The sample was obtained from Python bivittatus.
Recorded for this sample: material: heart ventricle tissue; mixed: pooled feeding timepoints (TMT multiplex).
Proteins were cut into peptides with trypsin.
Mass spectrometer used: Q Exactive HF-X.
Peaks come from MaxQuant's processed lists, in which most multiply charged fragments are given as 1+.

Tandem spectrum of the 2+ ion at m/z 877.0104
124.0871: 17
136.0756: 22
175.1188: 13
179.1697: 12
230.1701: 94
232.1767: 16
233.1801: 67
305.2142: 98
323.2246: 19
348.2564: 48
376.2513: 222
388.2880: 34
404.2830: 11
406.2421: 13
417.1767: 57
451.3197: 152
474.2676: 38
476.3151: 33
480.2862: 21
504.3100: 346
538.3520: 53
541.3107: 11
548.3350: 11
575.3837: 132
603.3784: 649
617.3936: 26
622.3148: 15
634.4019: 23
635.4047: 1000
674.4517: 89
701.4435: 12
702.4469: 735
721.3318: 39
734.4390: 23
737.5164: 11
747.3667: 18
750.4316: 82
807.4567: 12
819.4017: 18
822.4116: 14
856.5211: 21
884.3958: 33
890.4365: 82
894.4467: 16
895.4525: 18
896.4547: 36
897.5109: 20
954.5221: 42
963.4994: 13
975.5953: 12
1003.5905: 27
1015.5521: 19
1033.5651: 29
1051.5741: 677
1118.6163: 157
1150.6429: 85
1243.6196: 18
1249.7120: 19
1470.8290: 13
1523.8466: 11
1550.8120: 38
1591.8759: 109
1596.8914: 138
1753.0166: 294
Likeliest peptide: (+304.21)-AQVVPGFDPSK(+304.21)
Chance of being right: 99%
PTMs: a TMTpro tag on the N-terminus and a TMTpro tag on K11
Formula: C68[13C]14H131N15[15N]4O22
Theoretical neutral mass: 1752.0067 Da
Precursor mass error: -0.3 ppm
Matched intensity: 82%
Cleavages seen: 10 of 10
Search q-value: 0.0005
From protein: Filamin-A isoform X1 (FLNA, A0A9F2N943)
Residues: 1160-1170
Protein's organism: Python bivittatus
Order not fixed by the main ion series: none
Ions assigned: [(451.3197, "y1"), (538.3520, "y2"), (635.4047, "y3"), (750.4316, "y4"), (954.5221, "y6"), (1051.5741, "y7"), (1150.6429, "y8"), (1249.7120, "y9"), (376.2513, "b1"), (504.3100, "b2"), (603.3784, "b3"), (702.4469, "b4"), (856.5211, "b6"), (1003.5905, "b7"), (1118.6163, "b8"), (617.3936, "y3-H2O"), (1033.5651, "y7-H2O"), (348.2564, "a1"), (476.3151, "a2"), (575.3837, "a3"), (674.4517, "a4"), (975.5953, "a7"), (1753.0166, "parent"), (417.1767, "int(PGFD)"), (305.2142, "intact tag")]